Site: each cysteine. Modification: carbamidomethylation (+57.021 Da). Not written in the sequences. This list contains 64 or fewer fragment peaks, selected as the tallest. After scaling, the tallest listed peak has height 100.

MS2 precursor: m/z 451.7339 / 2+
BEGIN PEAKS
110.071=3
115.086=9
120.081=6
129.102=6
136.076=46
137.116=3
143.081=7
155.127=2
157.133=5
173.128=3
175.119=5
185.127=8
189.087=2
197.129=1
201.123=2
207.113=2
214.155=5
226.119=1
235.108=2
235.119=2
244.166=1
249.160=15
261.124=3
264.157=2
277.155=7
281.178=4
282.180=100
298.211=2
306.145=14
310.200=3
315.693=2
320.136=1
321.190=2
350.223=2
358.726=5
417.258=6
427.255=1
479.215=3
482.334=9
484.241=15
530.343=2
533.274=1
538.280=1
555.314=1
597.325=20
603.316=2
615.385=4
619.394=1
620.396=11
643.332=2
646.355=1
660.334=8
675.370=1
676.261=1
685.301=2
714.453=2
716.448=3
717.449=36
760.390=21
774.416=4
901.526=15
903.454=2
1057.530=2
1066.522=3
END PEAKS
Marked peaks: {"y(1) +R[Label:13C(6)15N(4)]": 185.127, "y(2) +P": 282.180, "y(4) +SD": 484.241, "y(5) +L": 597.325, "y(6) +Y": 760.390, "b(2) +AA": 143.081, "b(3) +Y": 306.145, "a(2)": 115.086, "int. LS-CO": 173.128, "int. LS": 201.123, "int. AY-CO": 207.113, "int. AY": 235.108, "int. YL-CO": 249.160, "int. YL": 277.155, "int. YLSD": 479.215, "immonium Y": 136.076}
ID: AAYLSDPR[Label:13C(6)15N(4)]
Probability correct: 98%
Chemical formula: C33[13C]6H61N7[15N]4O13 | Monoisotopic mass: 901.4533 Da | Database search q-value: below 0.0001 | Protein: DNA-dependent protein kinase catalytic subunit (PRKDC, P78527) | Residues: 3826-3833 | Protein's organism: Homo sapiens | Observed mass: 901.453 Da

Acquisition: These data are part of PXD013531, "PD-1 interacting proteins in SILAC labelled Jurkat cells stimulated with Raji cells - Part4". Sample species: Homo sapiens. Sample details: strain: Jurkat T cells with heavy-labelled Raji B cells; material: PD-1-OST affinity-purified complexes from cell lysate; extract: Strep-Tactin affinity purification. Enzymatic digestion was performed using trypsin. Spectra from Orbitrap Fusion Lumos. Fragments with a clear isotope pattern were recalculated as singly charged ions.